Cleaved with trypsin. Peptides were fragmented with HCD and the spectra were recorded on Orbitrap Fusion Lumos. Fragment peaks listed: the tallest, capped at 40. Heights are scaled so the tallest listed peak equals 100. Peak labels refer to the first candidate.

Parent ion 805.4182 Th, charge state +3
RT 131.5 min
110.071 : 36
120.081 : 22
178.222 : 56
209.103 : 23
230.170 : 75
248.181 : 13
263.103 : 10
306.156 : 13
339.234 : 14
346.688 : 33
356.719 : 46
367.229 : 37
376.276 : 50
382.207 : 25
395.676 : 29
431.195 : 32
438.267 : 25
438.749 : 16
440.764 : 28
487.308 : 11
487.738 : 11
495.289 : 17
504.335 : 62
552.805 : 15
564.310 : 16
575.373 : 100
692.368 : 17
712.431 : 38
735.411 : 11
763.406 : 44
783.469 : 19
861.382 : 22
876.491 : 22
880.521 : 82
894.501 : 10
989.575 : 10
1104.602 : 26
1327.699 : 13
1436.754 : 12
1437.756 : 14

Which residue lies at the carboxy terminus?
Lysine, written K.

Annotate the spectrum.
ion	m/z
y1	376.28
y2	504.34
y3	575.37
y4	712.43
y4++	356.72
y5	783.47
y6	880.52
y6++	440.76
y10	1327.70
b1	367.23
b2	438.27
b3	495.29
b6++	395.68
b7	861.38
b7++	431.20
b8++	487.74
y2-NH3	487.31
b4-H3PO4	564.31
b6-H3PO4	692.37
b6-H3PO4++	346.69
b7-H3PO4	763.41
b7-H3PO4++	382.21
b8-H3PO4	876.49
b8-H3PO4++	438.75
b9-H3PO4	989.58
b10-H3PO4	1104.60
b10-H3PO4++	552.81
b13-H3PO4	1436.75
a1	339.23
internal-AH	209.10
internal-DF	263.10
internal-PAH	306.16
imm. H	110.07
imm. F	120.08
tag ion	230.17
b13-H3PO4 iso1	1437.76

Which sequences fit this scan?
(+229.16)-HAGS(+79.97)AGALLDFGQPAHAQK(+229.16)
Probability correct: 99%
Lower-ranked matches: none